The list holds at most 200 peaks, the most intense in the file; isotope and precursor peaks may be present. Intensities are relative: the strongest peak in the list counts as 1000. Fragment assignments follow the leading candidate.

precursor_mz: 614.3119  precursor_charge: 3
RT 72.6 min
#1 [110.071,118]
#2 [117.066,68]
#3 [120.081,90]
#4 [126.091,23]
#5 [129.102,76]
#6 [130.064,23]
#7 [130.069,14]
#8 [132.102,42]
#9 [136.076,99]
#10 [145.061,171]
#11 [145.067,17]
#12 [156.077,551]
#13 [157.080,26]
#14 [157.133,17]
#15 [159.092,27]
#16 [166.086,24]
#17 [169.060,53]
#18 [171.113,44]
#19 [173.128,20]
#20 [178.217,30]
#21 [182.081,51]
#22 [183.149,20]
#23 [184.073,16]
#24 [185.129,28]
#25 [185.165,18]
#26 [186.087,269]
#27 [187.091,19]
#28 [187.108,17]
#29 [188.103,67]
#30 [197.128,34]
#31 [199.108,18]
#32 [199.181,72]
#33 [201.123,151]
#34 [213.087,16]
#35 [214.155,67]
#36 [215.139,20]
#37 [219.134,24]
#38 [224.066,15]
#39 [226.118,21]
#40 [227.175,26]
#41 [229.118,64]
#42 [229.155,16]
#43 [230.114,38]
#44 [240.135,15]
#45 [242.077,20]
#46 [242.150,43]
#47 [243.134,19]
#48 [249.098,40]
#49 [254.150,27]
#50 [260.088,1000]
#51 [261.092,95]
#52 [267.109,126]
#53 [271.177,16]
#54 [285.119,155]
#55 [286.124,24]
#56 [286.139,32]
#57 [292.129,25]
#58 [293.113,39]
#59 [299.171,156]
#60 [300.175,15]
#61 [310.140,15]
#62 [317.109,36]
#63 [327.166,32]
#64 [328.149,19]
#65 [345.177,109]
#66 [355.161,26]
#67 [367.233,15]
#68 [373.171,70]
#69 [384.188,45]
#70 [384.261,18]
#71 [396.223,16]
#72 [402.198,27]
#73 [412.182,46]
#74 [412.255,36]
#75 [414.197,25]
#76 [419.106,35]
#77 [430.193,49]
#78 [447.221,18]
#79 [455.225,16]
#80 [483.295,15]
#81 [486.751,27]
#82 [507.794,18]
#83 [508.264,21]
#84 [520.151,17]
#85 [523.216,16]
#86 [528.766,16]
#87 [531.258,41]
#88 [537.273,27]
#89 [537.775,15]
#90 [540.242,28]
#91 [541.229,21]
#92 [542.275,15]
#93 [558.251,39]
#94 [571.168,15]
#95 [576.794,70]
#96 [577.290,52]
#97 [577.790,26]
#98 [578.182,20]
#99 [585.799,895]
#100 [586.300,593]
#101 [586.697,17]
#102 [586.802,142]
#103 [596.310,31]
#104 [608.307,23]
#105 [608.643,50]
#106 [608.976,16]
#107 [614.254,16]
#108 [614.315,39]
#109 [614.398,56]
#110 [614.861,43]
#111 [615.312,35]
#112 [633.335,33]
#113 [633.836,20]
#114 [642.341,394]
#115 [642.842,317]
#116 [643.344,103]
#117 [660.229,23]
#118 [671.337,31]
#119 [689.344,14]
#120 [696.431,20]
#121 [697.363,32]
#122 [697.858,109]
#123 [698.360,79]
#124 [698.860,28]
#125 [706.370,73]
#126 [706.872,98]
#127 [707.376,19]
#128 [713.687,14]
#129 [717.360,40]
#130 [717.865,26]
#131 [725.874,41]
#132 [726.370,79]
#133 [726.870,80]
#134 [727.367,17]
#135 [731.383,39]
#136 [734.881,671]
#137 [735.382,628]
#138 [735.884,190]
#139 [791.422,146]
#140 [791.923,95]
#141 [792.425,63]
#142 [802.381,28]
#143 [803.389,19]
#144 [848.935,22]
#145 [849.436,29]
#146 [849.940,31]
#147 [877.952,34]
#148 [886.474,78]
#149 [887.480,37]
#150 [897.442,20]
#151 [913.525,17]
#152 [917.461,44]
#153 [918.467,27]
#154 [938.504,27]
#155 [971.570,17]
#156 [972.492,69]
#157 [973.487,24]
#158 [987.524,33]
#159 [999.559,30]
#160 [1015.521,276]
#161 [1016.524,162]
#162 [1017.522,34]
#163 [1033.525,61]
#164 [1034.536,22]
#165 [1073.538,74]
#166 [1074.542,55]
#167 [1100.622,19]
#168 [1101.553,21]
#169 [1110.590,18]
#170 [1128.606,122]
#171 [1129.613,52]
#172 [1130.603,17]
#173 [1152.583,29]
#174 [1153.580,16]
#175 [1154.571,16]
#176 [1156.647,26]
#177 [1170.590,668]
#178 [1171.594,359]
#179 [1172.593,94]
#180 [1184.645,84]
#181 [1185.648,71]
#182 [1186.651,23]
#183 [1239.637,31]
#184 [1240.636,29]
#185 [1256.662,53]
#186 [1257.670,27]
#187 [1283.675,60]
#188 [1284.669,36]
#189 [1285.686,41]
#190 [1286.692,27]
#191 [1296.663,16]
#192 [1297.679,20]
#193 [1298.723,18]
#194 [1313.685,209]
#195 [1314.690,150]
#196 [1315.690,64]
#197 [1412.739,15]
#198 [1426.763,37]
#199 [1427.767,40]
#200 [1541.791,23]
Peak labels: 110.071 is imm(H); 117.066 is a(2); 120.081 is imm(F); 145.061 is b(2); 156.077 is y(1); 157.080 is y(1) iso1; 171.113 is int LG; 186.087 is int GQ; 187.091 is int GQ iso1; 199.108 is int PT; 201.123 is int DL-CO; 214.155 is int QL-CO; 229.118 is int DL; 242.077 is b(3)-H2O; 242.150 is int QL; 260.088 is b(3); 261.092 is b(3) iso1; 267.109 is y(2)-H2O; 285.119 is y(2); 286.124 is y(2) iso1; 286.139 is int GDL; 299.171 is int LGQ; 300.175 is int LGQ iso1; 345.177 is a(4); 355.161 is b(4)-H2O; 373.171 is b(4); 384.188 is y(3); 396.223 is int GQLP; 402.198 is a(5); 412.182 is b(5)-H2O; 412.255 is int LGQL; 414.197 is int DLGQ; 430.193 is b(5); 486.751 is y(8) 2+; 531.258 is y(4); 537.273 is y(9) 2+; 537.775 is y(9) 2+ iso1; 540.242 is b(6)-H2O; 541.229 is b(6)-NH3; 558.251 is b(6); 576.794 is y(10)-H2O 2+; 585.799 is y(10) 2+; 586.300 is y(10) 2+ iso1; 586.802 is y(10) 2+ iso2; 608.307 is p-H2O 3+; 614.315 is p 3+; 633.335 is y(11)-H2O 2+; 633.836 is y(11)-H2O 2+ iso1; 642.341 is y(11) 2+; 642.842 is y(11) 2+ iso1; 643.344 is a(7); 671.337 is b(7); 697.363 is y(12)-H2O 2+; 697.858 is y(12)-NH3 2+; 698.360 is y(12)-NH3 2+ iso1; 698.860 is y(12)-NH3 2+ iso2; 706.370 is y(12) 2+; 706.872 is y(12) 2+ iso1; 707.376 is y(12) 2+ iso2; 725.874 is y(13)-H2O 2+; 726.370 is y(13)-NH3 2+; 726.870 is y(13)-NH3 2+ iso1; 727.367 is y(13)-NH3 2+ iso2; 734.881 is y(13) 2+; 735.382 is y(13) 2+ iso1; 735.884 is y(13) 2+ iso2; 791.422 is y(14) 2+; 791.923 is y(14) 2+ iso1; 792.425 is y(14) 2+ iso2; 802.381 is y(6); 803.389 is y(6) iso1; 848.935 is y(15) 2+; 849.436 is y(15) 2+ iso1; 849.940 is y(15) 2+ iso2; 972.492 is y(8); 973.487 is y(8) iso1; 1073.538 is y(9); 1074.542 is y(9) iso1; 1152.583 is y(10)-H2O; 1153.580 is y(10)-H2O iso1; 1170.590 is y(10); 1171.594 is y(10) iso1; 1172.593 is y(10) iso2; 1283.675 is y(11); 1284.669 is y(11) iso1
Assignment: SGDLGQLPTGIRDFVEH (confidence 99%)
Elemental formula: C80H125N23O27 | Bond coverage: 13 of 16 | Source protein: Phosphoenolpyruvate carboxykinase [GTP], mitochondrial (PCK2, Q16822) | Taxon: Homo sapiens | Measured neutral mass: 1839.914 Da

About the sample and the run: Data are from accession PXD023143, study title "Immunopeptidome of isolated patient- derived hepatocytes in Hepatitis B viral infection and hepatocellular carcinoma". Source organism: Homo sapiens. Experimental condition: extract: HLA-I bound peptides (immunoprecipitation). These are peptides measured without any protease digest. Setup: Orbitrap Fusion Lumos, HCD.